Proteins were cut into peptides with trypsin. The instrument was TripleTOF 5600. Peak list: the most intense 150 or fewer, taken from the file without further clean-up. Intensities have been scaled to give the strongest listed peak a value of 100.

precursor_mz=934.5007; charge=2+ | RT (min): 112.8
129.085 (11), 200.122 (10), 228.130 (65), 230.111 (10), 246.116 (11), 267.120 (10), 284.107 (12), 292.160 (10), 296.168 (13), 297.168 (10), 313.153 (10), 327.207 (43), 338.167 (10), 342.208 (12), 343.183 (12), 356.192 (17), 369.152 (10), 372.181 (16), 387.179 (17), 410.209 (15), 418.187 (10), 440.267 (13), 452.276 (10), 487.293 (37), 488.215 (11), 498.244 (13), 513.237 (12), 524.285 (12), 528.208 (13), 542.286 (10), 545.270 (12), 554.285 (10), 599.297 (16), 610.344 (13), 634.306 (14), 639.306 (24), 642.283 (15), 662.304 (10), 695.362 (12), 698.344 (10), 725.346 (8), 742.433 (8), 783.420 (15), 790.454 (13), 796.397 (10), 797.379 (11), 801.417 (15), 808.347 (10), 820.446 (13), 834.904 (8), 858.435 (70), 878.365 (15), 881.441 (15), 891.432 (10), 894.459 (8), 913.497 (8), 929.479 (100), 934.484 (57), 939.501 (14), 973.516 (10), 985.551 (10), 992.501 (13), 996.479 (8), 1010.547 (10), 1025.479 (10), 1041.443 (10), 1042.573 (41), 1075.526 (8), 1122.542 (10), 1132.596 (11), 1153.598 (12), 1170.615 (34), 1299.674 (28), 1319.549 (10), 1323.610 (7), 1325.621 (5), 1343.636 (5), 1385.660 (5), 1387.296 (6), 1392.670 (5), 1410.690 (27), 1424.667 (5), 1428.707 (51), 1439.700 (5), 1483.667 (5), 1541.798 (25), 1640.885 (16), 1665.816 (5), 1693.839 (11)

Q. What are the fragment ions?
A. 487.293 y4; 801.417 y7 +AQD; 858.435 y8 +G; 929.479 y9 +A; 1042.573 y10 +L; 1170.615 y11 +Q; 1299.674 y12 +E; 1428.707 y13 +E; 1541.798 y14 +L; 1640.885 y15 +V; 228.130 b2 +VQ; 327.207 b3 +V; 939.501 b8; 1010.547 b9 +A; 1693.839 b16; 342.208 y3-17; 783.420 y7-18; 1153.598 y11-17; 1410.690 y13-18

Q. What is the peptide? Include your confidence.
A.
1. VQVLEEQLAGAQDQALR	0.99